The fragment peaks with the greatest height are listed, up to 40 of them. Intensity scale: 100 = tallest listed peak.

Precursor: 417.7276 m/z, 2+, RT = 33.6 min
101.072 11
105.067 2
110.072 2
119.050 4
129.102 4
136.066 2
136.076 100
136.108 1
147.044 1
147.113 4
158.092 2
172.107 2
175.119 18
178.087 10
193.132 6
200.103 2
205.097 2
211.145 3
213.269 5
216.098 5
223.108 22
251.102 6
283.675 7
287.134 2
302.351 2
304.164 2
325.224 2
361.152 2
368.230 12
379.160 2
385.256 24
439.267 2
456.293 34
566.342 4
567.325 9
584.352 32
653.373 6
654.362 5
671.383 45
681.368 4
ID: YSQAPLR
Estimated confidence: 99%
Mods: none
Calculated monoisotopic mass: 833.4396 Da
Precursor error: +1.3 ppm
Backbone bonds with an ion: 5 of 6
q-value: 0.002
Protein: Aldehyde dehydrogenase 5, mitochondrial (ALD5, P40047)
Species: Saccharomyces cerevisiae
Observed mass: 833.441 Da
Order taken from the database: P5-L6
Annotation:
101.072: Imm-Q
136.076: Imm-Y
158.092: y1-NH3
172.107: int(QA-CO)
175.119: y1
200.103: int(QA)
211.145: int(PL)
216.098: int(SQ)
223.108: a2
251.102: b2
287.134: int(SQA)
361.152: b3-H2O
368.230: y3-NH3
379.160: b3
385.256: y3
439.267: y4-NH3
456.293: y4
567.325: y5-NH3
584.352: y5
653.373: y6-H2O
654.362: y6-NH3
671.383: y6

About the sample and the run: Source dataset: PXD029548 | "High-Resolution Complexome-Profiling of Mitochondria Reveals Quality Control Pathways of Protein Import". The sample was taken from Saccharomyces cerevisiae. Recorded for this sample: material: isolated mitochondria; extract: digitonin-solubilised protein complexes, blue native gel slice; fraction: gel slice 113. Proteins were cut into peptides with trypsin. Note that the instrument was Orbitrap Exploris 480.